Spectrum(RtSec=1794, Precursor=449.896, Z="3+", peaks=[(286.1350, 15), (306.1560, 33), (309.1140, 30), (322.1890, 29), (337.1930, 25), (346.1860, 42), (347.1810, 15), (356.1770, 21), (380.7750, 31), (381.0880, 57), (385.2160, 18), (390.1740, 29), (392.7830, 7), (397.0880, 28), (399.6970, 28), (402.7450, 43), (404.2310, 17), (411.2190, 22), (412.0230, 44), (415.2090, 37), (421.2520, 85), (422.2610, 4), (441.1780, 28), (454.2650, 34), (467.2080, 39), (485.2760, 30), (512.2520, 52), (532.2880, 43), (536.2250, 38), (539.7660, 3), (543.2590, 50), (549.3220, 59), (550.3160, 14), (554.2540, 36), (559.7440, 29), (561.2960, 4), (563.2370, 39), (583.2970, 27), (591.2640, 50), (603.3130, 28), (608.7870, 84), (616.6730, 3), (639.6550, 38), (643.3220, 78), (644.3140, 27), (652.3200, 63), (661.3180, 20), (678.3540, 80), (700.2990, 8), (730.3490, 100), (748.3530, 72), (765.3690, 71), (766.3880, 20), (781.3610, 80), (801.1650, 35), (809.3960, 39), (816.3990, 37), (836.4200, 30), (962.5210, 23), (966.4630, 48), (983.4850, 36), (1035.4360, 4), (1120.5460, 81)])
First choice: VQHFASEQVFR (confidence 0.99)
Modifications: none; Elemental formula: C61H90N18O17; Calculated mass: 1346.6731 Da; Explained intensity: 40%; Bond coverage: 8 of 10
Annotated peaks: y2 322.19, a3 337.19, b3-H2O 347.18, y3-NH3 404.23, y3 421.25, b4 512.25, y4-NH3 532.29, y4 549.32, b5 583.30, b6-H2O 652.32, y5-NH3 661.32, y5 678.35, y6-NH3 748.35, y6 765.37, b7-H2O 781.36, y7 836.42, y8-NH3 966.46, y8 983.49, y9 1120.55

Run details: Proteolysis: trypsin. Instrument = timsTOF Pro.